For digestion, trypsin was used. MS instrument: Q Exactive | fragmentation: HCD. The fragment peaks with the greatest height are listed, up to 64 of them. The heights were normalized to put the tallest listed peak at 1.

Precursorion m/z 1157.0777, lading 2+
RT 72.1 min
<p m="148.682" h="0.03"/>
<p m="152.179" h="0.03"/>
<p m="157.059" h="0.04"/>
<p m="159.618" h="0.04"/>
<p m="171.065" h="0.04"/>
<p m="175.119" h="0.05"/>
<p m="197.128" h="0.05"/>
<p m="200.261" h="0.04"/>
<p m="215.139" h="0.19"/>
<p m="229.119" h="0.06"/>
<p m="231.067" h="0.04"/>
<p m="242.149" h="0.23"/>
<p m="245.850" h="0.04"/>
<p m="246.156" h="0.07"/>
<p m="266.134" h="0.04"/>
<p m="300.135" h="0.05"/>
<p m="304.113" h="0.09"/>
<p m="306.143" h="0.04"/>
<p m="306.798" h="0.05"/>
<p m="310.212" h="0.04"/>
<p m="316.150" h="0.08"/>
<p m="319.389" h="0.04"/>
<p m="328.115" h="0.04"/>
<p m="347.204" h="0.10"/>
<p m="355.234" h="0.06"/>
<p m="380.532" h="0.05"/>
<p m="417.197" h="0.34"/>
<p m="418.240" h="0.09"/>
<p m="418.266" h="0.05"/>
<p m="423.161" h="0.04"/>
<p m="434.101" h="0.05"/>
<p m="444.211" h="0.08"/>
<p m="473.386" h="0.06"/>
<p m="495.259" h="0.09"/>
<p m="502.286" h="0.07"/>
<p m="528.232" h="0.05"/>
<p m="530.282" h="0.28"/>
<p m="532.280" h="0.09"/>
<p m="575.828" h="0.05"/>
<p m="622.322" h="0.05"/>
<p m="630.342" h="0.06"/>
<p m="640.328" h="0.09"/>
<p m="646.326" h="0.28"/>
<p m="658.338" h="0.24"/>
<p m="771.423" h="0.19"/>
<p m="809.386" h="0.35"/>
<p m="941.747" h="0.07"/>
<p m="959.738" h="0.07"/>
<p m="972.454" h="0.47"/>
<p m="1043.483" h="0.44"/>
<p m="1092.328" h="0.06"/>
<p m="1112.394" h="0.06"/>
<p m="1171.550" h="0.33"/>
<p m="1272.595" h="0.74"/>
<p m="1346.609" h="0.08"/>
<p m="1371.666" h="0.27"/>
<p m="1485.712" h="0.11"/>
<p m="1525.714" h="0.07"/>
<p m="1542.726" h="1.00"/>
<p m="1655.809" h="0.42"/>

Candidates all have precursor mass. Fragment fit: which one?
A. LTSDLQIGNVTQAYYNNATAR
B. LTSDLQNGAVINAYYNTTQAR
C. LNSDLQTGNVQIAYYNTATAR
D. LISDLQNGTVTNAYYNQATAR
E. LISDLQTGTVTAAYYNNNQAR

Answer A: LTSDLQIGNVTQAYYNNATAR.

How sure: 99%
Marked peaks:
175.119	y1
197.128	b2-18
215.139	b2
229.119	internal-DL
242.149	internal-LQ
246.156	y2
304.113	internal-TSD
316.150	internal-SDL
347.204	y3
355.234	internal-LQI
417.197	b4
418.240	y4
444.211	internal-SDLQ
502.286	a5
530.282	b5
532.280	y5
630.342	a6
640.328	b6-18
646.326	y6
658.338	b6
771.423	b7
809.386	y7
972.454	y8
1043.483	y9
1171.550	y10
1272.595	y11
1371.666	y12
1485.712	y13
1525.714	y14-17
1542.726	y14
1655.809	y15